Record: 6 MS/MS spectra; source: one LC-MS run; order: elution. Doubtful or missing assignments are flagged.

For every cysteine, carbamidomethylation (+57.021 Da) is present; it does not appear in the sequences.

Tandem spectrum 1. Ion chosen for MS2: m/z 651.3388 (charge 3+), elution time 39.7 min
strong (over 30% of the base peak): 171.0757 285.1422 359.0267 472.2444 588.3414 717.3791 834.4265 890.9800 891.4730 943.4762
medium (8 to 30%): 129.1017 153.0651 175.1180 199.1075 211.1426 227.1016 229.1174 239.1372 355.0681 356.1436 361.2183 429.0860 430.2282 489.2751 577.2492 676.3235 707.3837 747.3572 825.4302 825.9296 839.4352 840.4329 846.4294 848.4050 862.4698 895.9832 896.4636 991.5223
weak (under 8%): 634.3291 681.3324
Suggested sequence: [Acetyl]-ELQREPLTPEEVQSVR
Conf.: 0.99
Species: Homo sapiens; Precursor neutral mass: 1950.995 Da
Peak labels: 175.12: y1; 199.11: int TP; 211.14: int PL; 227.10: int EP; 229.12: int EV; 285.14: b2; 356.14: int PEE; 361.22: y3; 472.24: y8²⁺; 489.28: y4; 588.34: y5; 717.38: y6; 825.43: y14-H2O²⁺; 825.93: y14-NH3²⁺; 834.43: y14²⁺; 846.43: y7; 890.98: y15²⁺; 943.48: y8; 991.52: b8-H2O

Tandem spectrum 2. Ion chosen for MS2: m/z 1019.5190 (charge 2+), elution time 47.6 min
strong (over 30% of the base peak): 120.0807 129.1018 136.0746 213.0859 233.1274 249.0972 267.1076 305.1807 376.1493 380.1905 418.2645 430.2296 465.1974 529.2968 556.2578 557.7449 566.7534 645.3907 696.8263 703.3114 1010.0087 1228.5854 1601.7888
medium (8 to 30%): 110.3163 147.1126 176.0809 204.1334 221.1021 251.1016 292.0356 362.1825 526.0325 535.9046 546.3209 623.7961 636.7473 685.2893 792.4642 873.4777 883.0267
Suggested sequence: EHLGHESDNLLFVQITGK isolated at M+1
Conf.: 0.90
Species: Homo sapiens; Precursor neutral mass: 2037.023 Da (M+1 peak)
Peak labels: 120.08: immonium F; 129.10: y1-H2O; 147.11: y1; 204.13: y2; 249.10: b2-H2O; 267.11: b2; 305.18: y3; 362.18: b3-H2O; 380.19: b3; 418.26: y4; 529.30: y5-NH3; 546.32: y5; 556.26: b5-H2O; 557.74: b10-H2O²⁺; 566.75: b10²⁺; 645.39: y6; 696.83: b12²⁺; 703.31: b6; 792.46: y7; 1010.01: prec-H2O²⁺

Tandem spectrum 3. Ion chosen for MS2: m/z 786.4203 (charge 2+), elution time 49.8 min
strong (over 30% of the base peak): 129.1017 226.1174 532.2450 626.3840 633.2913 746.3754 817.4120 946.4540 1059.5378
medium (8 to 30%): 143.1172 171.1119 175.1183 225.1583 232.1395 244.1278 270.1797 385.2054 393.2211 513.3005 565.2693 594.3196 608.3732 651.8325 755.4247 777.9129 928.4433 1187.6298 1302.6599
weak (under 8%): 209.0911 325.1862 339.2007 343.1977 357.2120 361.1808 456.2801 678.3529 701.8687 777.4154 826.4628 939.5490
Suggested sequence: GLVDKLQ[Deamidated]ALTGNEGR
Conf.: 0.99
Species: Homo sapiens; Precursor neutral mass: 1570.826 Da
Peak labels: 143.12: a2; 171.11: b2; 175.12: y1; 232.14: y2; 244.13: int DK; 270.18: b3; 343.20: int VDK; 357.21: a4; 361.18: y3; 385.21: b4; 456.28: int LVDK; 513.30: b5; 532.25: y5; 594.32: y11²⁺; 608.37: b6-H2O; 626.38: b6; 633.29: y6; 651.83: y12²⁺; 746.38: y7; 755.42: b7; 777.42: prec-H2O²⁺; 777.91: prec-NH3²⁺; 817.41: y8; 826.46: b8; 928.44: y9-H2O; 939.55: b9; 946.45: y9; 1059.54: y10; 1187.63: y11; 1302.66: y12

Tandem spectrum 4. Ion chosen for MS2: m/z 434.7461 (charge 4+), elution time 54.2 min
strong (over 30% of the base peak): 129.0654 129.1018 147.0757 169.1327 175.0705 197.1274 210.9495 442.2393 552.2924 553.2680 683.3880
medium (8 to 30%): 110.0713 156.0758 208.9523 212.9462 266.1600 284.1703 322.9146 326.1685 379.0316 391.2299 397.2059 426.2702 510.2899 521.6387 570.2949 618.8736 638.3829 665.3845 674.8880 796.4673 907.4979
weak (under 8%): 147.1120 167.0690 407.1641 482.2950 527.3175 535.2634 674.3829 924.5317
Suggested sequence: [Acetyl]-VSVENIKQLLQSAHK
Conf.: 0.99
Species: Homo sapiens; Precursor neutral mass: 1734.955 Da
Peak labels: 110.07: immonium H; 129.10: y1-H2O; 147.11: y1; 266.16: y7³⁺; 284.17: y2; 442.24: y4; 552.29: y5-H2O; 553.27: b5-H2O; 570.29: y5; 683.39: y6; 796.47: y7; 907.50: y8-NH3; 924.53: y8

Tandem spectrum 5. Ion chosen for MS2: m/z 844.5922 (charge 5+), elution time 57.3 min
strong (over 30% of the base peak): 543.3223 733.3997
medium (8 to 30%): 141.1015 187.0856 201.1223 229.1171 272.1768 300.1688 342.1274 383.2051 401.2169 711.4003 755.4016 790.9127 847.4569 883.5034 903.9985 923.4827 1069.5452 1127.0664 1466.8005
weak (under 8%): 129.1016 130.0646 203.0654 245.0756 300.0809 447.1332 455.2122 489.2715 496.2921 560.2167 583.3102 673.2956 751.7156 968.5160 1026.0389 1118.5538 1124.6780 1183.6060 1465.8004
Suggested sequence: LWTLSANDM[Oxidation]EDDSMDLIDSDELLDPEDLKKPDPASLR
Conf.: 0.45
Alternatives: LWTLSANDMEDDSM[Oxidation]DLIDSDELLDPEDLKKPDPASLR - 0.45
Species: Homo sapiens; Precursor neutral mass: 4217.925 Da
Peak labels (best match): 201.12: int LS; 203.07: int DS; 229.12: int DL; 245.08: int ED; 272.18: a2; 300.17: b2; 342.13: int DPE; 383.21: b3-H2O; 401.22: b3; 447.13: int EDDS; 455.21: int LDPE; 489.27: y13³⁺; 496.29: b4-H2O; 543.32: y5; 583.31: int PEDLK; 711.40: int PEDLKK; 733.40: y13²⁺; 751.72: y20³⁺; 755.40: y7; 790.91: y14²⁺; 847.46: y15²⁺; 883.50: y8; 904.00: y16²⁺; 968.52: y17²⁺; 1026.04: y18²⁺; 1069.55: y19²⁺; 1118.55: y20-NH3²⁺; 1124.68: y10; 1127.07: y20²⁺; 1183.61: y21²⁺; 1465.80: y13; 1466.80: y13+i

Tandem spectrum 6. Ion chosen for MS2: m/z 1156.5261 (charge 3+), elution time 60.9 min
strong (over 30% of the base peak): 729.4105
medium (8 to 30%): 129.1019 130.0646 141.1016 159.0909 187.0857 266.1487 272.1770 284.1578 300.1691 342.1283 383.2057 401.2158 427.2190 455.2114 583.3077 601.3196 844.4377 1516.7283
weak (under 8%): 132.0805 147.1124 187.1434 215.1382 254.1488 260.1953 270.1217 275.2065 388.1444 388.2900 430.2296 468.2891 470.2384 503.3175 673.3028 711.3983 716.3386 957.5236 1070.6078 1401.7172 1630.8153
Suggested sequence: LWTLSANDMEDDSMDLIDSDELLDPEDLKK isolated at M+1
Conf.: 0.90
Species: Homo sapiens; Precursor neutral mass: 3466.556 Da (M+1 peak)
Peak labels: 129.10: y1-H2O; 147.11: y1; 159.09: immonium W; 187.14: int TL-CO; 215.14: int TL; 272.18: a2; 275.21: y2; 300.17: b2; 342.13: int DPE; 383.21: b3-H2O; 388.14: int SAND; 388.29: y3; 401.22: b3; 455.21: int LDPE; 503.32: y4; 583.31: int PEDLK; 711.40: y6-H2O; 729.41: y6; 844.44: y7; 957.52: y8; 1070.61: y9; 1401.72: y12; 1516.73: y13

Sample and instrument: The sample analysed here came from Homo sapiens. Digest: trypsin. Fragmentation used: HCD.